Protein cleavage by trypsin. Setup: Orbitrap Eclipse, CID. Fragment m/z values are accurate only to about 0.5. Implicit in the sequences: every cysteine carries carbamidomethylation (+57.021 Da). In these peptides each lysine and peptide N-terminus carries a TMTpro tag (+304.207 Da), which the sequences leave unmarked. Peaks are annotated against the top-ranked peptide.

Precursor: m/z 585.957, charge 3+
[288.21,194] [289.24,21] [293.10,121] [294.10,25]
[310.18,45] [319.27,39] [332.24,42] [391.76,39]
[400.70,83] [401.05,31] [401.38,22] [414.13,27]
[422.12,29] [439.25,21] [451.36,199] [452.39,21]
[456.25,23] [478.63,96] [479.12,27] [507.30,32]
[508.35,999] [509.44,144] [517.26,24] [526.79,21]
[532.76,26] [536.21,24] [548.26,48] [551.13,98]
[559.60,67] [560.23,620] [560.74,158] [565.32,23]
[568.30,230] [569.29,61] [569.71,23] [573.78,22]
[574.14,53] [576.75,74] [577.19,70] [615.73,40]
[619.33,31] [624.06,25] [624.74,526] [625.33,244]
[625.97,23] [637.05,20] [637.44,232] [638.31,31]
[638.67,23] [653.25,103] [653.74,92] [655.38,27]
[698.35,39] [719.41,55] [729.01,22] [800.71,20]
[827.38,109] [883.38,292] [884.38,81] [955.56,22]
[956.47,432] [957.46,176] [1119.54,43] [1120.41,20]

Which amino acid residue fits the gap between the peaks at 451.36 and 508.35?
Gap: 56.99 | Match: glycine (G) | Residue mass: 57.02

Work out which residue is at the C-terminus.
Lysine [K].

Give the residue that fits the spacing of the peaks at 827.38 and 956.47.
The step is 129.09; glutamate (E) has residue mass 129.04 and matches it.

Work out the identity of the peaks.
mz,ion
319.27,y3^2+
400.70,y4^2+
451.36,y1
452.39,y1 isotope
478.63,b5^2+
507.30,a2
508.35,y2
509.44,y2 isotope
517.26,b2-H2O
560.23,b6^2+
624.74,b7^2+
637.44,y3
638.31,y3 isotope
653.25,b8^2+
698.35,b3
827.38,b4
956.47,b5
957.46,b5 isotope
1119.54,b6
1120.41,b6 isotope

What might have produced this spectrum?
DDYEEYEGK (0.99)

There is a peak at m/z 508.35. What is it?
The signal at m/z 508.35 is annotated y2: the last 2 residues (GK), charge 1+.

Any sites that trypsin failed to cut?
The peptide contains none.

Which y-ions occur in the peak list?
y1, y2, y3 and y4.